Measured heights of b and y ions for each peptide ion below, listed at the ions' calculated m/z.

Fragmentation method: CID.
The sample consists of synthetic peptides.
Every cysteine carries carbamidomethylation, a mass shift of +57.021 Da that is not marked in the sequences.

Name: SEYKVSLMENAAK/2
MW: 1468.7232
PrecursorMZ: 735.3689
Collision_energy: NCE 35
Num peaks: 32
217.082 1 b2
218.150 1 y2
289.187 3 y3
347.674 3 b6(2+)
380.145 11 b3
403.230 13 y4
404.216 4 b7(2+)
432.218 4 y8(2+)
481.752 4 y9(2+)
508.240 15 b4
532.273 14 y5
534.258 3 b9(2+)
545.800 18 y10(2+)
591.279 6 b10(2+)
607.309 54 b5
626.798 4 b11(2+)
627.332 69 y11(2+)
662.316 8 b12(2+)
663.313 31 y6
691.853 39 y12(2+)
694.341 17 b6
776.397 21 y7
807.425 6 b7
863.429 100 y8
938.465 6 b8
962.498 73 y9
1067.508 4 b9
1090.593 14 y10
1181.551 1 b10
1252.588 1 b11
1253.656 4 y11
1323.625 8 b12

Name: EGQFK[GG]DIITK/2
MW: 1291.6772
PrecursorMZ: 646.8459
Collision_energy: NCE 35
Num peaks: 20
248.160 28 y2
315.130 7 b3
361.245 27 y3
416.250 9 y6(2+)
462.198 3 b4
474.329 24 y4
489.785 14 y7(2+)
523.269 1 b8(2+)
553.814 8 y8(2+)
573.793 2 b9(2+)
582.325 31 y9(2+)
589.356 100 y5
704.336 8 b5
819.363 11 b6
831.493 32 y6
932.447 9 b7
978.562 26 y7
1045.531 18 b8
1146.579 12 b9
1163.642 1 y9

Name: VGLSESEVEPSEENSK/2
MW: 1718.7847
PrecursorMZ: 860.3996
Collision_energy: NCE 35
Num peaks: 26
348.188 2 y3
477.230 5 y4
486.256 3 b5
573.288 9 b6
606.273 2 y5
682.297 4 y12(2+)
693.305 3 y6
702.330 11 b7
725.813 5 y13(2+)
782.355 3 y14(2+)
790.358 100 y7
801.399 19 b8
810.865 2 y15(2+)
919.400 54 y8
930.441 32 b9
1018.469 30 y9
1027.494 2 b10
1114.526 2 b11
1147.511 10 y10
1234.543 19 y11
1243.569 5 b12
1363.586 6 y12
1372.611 4 b13
1450.618 4 y13
1486.654 1 b14
1573.686 2 b15

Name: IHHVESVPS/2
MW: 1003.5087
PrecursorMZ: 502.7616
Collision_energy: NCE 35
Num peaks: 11
203.103 83 y2
302.171 2 y3
388.209 3 b3
389.203 1 y4
401.714 5 b7(2+)
450.240 20 b8(2+)
487.278 3 b4
616.320 3 b5
617.314 1 y6
703.352 2 b6
802.421 100 b7

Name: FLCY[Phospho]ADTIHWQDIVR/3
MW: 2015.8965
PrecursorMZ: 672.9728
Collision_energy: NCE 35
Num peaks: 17
261.160 5 b2
387.271 3 y3
421.190 4 b3
477.251 5 y7(2+)
502.298 1 y4
584.317 7 y9(2+)
601.241 2 b9(2+)
630.357 2 y5
641.831 5 y10(2+)
664.220 3 b4
798.864 25 y12(2+)
815.823 1 b12(2+)
816.436 6 y6
850.284 3 b6
878.879 100 y13(2+)
935.421 5 y14(2+)
953.495 4 y7

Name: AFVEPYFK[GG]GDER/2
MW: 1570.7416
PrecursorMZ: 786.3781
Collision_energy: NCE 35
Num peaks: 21
304.162 19 y2
318.181 9 b3
419.188 6 y3
447.224 11 b4
476.210 13 y4
514.743 2 y7(2+)
563.270 58 y8(2+)
627.791 8 y9(2+)
677.325 19 y10(2+)
707.340 4 b6
718.348 11 y5
750.859 4 y11(2+)
854.408 5 b7
865.416 10 y6
1028.480 4 y7
1096.546 9 b8
1125.532 100 y8
1254.575 14 y9
1268.595 11 b10
1353.643 3 y10
1397.637 1 b11

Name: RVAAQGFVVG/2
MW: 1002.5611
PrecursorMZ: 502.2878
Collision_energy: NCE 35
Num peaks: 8
175.108 7 y2
274.176 2 y3
415.238 30 b8(2+)
464.772 100 b9(2+)
478.266 2 y5
526.310 2 b5
730.399 6 b7
829.468 28 b8

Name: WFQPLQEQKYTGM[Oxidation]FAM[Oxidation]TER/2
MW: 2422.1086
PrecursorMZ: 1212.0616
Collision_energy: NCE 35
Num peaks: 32
405.209 8 y3
462.214 8 b3
559.266 5 b4
623.282 5 y5
672.350 11 b5
747.839 5 y12(2+)
770.350 5 y6
800.409 16 b6
876.390 8 y14(2+)
917.386 26 y7
929.452 18 b7
932.932 5 y15(2+)
974.407 11 y8
981.458 100 y16(2+)
1045.488 11 y17(2+)
1057.510 16 b8
1060.484 11 b17(2+)
1075.455 37 y9
1119.022 13 y18(2+)
1185.605 29 b9
1238.518 42 y10
1348.668 24 b10
1366.613 26 y11
1449.716 21 b11
1494.672 34 y12
1506.738 8 b12
1623.714 29 y13
1653.773 5 b13
1751.773 13 y14
1800.841 3 b14
1864.857 5 y15
1961.910 29 y16

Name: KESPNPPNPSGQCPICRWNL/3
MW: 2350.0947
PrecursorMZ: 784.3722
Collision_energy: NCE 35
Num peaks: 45
246.145 1 y2
258.145 2 b2
327.166 1 b6(2+)
345.177 3 b3
431.224 1 y6(2+)
432.224 3 y3
442.230 1 b4
479.750 20 y7(2+)
524.757 6 b10(2+)
553.267 1 b11(2+)
556.273 41 b5
559.765 9 y8(2+)
588.325 12 y4
617.297 8 b12(2+)
623.795 5 y9(2+)
652.305 9 y10(2+)
653.325 10 b6
695.821 2 y11(2+)
697.312 63 b13(2+)
744.348 57 y12(2+)
745.838 14 b14(2+)
748.356 20 y5
750.378 5 b7
801.369 2 y13(2+)
802.380 15 b15(2+)
849.896 11 y14(2+)
861.440 3 y6
864.421 33 b8
882.396 16 b16(2+)
898.422 100 y15(2+)
955.443 2 y16(2+)
958.493 59 y7
960.446 27 b17(2+)
961.474 7 b9
1003.970 13 y17(2+)
1047.486 7 y18(2+)
1048.506 9 b10
1053.486 38 b18(2+)
1105.527 3 b11
1110.507 13 b19(2+)
1112.007 24 y19(2+)
1118.523 13 y8
1233.586 6 b12
1303.603 3 y10
1393.616 5 b13

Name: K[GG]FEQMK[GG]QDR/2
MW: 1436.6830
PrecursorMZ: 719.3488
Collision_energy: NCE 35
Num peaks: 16
290.146 13 y2
390.214 32 b2
418.204 23 y3
519.256 38 b3
598.280 4 y8(2+)
632.293 1 b8(2+)
647.315 15 b4
660.342 54 y4
778.355 22 b5
791.383 52 y5
919.441 57 y6
1020.493 28 b6
1048.484 100 y7
1148.552 11 b7
1195.552 11 y8
1263.579 20 b8

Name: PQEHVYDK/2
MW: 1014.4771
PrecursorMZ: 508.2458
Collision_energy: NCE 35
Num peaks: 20
147.113 8 y1
226.119 53 b2
262.140 25 y2
262.639 1 y4(2+)
296.148 3 b5(2+)
331.169 1 y5(2+)
355.161 30 b3
377.680 4 b6(2+)
395.690 3 y6(2+)
425.203 50 y3
435.193 21 b7(2+)
459.719 9 y7(2+)
492.220 25 b4
524.271 22 y4
591.289 50 b5
661.330 45 y5
754.352 39 b6
790.373 100 y6
869.379 66 b7
918.432 22 y7

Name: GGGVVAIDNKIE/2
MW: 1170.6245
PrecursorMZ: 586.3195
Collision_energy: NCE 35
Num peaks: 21
261.145 8 y2
271.140 17 b4
370.208 22 b5
389.239 5 y3
441.246 26 b6
451.253 2 y8(2+)
456.251 27 b10(2+)
500.787 1 y9(2+)
503.282 16 y4
512.793 72 b11(2+)
529.298 4 y10(2+)
554.330 42 b7
557.809 4 y11(2+)
618.309 47 y5
669.357 14 b8
731.393 46 y6
783.400 4 b9
802.430 60 y7
901.499 41 y8
911.495 59 b10
1024.579 100 b11